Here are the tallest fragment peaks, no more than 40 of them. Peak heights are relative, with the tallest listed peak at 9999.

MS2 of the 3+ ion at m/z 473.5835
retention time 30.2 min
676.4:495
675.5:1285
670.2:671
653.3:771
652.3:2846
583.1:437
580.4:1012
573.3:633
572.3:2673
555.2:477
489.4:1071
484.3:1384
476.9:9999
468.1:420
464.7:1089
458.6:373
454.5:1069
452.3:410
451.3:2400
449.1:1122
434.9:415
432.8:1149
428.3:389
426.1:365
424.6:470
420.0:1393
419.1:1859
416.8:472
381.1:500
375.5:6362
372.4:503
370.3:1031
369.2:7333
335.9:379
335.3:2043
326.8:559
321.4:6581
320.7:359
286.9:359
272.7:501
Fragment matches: y3 +PPR at 369.2, y4 +D at 484.3, y5 +A at 555.2, y6^2 +P at 326.8, y7^2 +P at 375.5, b2 +(tmtpro)-AL at 489.4, b3 +T(ph) at 670.2, b5^2 +PP at 432.8, y8-H3PO4^2 at 416.8, b3-H3PO4 at 572.3, b7-H3PO4^2 at 476.9, y6 or b3-H2O at 652.3, y3 13C at 370.3, b3-H3PO4 13C at 573.3
Peptide matches:
* (tmtpro)-ALT(ph)PPADPPR (almost certain)
Calculated monoisotopic mass: 1417.7291 Da
Bonds covered: 6 of 9
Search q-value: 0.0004
Protein: PDZ and LIM domain protein 7 (Pdlim7, Q3TJD7)
Observed mass: 1417.729 Da

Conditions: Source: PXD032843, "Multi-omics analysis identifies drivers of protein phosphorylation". The sample material stems from Mus musculus. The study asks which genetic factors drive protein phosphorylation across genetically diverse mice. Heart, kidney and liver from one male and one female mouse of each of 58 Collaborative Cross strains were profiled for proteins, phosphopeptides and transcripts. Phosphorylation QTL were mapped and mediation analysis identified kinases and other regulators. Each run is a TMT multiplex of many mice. The sample: strain: Collaborative Cross strains (mixed in multiplex); material: kidney; treatment: fasted 6 hours; extract: Fe-NTA phosphopeptide enrichment; multiplexed samples: male and female mice of 58 Collaborative Cross strains plus pooled reference. Proteolysis was carried out with trypsin. Fragmentation mode: CID. Low-resolution MS/MS; allow 0.5 m/z on fragment masses.